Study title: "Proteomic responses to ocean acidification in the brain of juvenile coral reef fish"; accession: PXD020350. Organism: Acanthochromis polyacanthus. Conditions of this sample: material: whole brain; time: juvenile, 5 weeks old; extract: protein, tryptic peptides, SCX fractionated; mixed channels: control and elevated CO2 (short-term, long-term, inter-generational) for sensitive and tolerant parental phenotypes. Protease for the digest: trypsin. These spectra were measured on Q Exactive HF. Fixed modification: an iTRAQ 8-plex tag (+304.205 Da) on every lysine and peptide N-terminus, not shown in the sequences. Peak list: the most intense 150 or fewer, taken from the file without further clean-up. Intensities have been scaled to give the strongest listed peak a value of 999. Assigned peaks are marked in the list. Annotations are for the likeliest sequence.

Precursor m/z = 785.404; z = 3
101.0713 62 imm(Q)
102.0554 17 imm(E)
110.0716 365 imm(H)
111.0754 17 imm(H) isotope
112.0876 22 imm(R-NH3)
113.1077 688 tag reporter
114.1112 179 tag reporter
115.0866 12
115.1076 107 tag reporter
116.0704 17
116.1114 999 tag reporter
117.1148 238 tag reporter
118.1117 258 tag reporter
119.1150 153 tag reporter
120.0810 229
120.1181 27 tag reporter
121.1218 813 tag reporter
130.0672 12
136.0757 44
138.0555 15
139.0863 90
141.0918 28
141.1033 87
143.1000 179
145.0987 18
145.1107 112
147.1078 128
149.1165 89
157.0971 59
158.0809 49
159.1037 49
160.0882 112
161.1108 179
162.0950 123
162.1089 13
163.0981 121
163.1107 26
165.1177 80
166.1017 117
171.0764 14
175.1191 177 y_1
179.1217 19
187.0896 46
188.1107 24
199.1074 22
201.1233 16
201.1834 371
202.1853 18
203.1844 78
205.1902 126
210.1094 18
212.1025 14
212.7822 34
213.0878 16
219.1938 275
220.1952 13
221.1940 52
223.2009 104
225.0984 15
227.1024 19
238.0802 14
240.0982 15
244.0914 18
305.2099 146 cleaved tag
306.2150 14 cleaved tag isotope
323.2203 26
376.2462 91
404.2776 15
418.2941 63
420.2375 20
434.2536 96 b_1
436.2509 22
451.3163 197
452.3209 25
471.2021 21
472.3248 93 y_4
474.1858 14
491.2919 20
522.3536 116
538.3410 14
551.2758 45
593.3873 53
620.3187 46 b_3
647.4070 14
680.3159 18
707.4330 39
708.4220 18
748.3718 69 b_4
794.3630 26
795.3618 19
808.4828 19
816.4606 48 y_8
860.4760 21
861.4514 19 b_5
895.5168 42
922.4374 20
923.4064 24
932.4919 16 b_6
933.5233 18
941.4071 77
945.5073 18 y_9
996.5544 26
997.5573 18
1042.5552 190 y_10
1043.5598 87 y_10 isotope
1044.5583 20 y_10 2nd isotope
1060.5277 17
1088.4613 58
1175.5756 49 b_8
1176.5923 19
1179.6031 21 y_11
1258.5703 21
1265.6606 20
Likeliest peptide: EADQLAQDHPESAADILAR
Est. probability: 95%
Calculated mass: 2353.1817 Da
Backbone bonds with an ion: 11 of 18
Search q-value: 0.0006
Observed mass: 2353.190 Da
Order not shown by the fragments: A2-D3, Q7-D8, S12-D15, I16-A18
Probable co-eluting peptide: MDENM(ox)FVAVTSTNAAK, 3+, precursor 785.07. Ions: y_1 451.3163, y_2 522.3536, b_2 551.2758, y_3 593.3873, y_4 707.4330, b_4 794.3630, y_5 808.4828, y_6 895.5168, y_7 996.5544, b_6 1088.4613, b_8 1258.5703